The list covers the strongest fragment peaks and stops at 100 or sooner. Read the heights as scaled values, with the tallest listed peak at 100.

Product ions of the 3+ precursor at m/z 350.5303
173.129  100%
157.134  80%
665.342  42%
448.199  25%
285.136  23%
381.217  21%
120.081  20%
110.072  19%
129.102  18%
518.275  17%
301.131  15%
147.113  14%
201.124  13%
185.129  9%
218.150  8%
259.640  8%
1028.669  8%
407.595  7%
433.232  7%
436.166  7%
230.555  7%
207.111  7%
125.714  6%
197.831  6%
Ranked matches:
* AISIFHYAK 99%
Mods: none
Error: -1.4 ppm
Bond coverage: 6 of 8
Protein's organism: Mus musculus
Observed mass: 1048.569 Da
Cleavage: one end was not made by the enzyme
Peak labels: 110.07 is imm(H); 120.08 is imm(F); 129.10 is y1-18; 147.11 is y1; 157.13 is a2; 185.13 is b2; 201.12 is y2-17; 218.15 is y2; 259.64 is y4^2; 285.14 is internal FH; 301.13 is internal HY; 381.22 is y3; 433.23 is y7^2; 448.20 is internal FHY; 518.28 is y4; 665.34 is y5

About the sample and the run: The specimen is from Mus musculus. Proteins were subjected to digestion with trypsin. Fragmentation: HCD; instrument: Orbitrap Exploris 480.